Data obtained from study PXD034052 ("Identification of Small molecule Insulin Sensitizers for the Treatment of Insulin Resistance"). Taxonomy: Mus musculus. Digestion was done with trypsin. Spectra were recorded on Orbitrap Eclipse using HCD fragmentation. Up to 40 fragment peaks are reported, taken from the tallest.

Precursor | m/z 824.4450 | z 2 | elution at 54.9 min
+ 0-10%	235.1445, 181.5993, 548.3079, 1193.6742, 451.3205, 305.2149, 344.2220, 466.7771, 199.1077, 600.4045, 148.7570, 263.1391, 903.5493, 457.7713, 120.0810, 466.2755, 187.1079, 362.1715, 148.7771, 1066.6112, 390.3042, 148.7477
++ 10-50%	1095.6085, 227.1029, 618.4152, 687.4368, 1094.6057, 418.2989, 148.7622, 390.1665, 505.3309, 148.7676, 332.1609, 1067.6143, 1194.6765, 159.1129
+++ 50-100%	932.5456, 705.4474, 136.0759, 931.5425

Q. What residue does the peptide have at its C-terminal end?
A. It is serine (S).

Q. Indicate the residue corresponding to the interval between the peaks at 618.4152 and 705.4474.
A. With a residue mass of 87.0320, serine (S) matches the gap of 87.0322.

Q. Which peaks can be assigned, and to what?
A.
  418.2989 b1 +(+304.21)-I
  505.3309 b2 +S
  618.4152 b3 +L
  705.4474 b4 +S
  931.5425 b6 +PE
  1094.6057 b7 +Y
  1193.6742 b8 +V
  187.1079 y2-H2O
  600.4045 b3-H2O
  687.4368 b4-H2O
  390.3042 a1
  903.5493 a6
  1066.6112 a7
  199.1077 PE-CO internal
  227.1029 PE internal
  235.1445 YV-CO internal
  263.1391 YV internal
  390.1665 PEY internal
  136.0759 Imm-Y
  305.2149 cleaved tag
  932.5456 b6 13C
  1194.6765 b8 13C

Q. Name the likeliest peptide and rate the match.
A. (+304.21)-ISLSPEYVYSVS (almost certain)

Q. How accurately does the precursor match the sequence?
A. theoretical_mz=824.4437; error=+1.6 ppm.

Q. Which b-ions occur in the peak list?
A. b1, b2, b3, b4, b6, b7 and b8.

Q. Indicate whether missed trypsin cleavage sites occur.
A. The peptide contains none.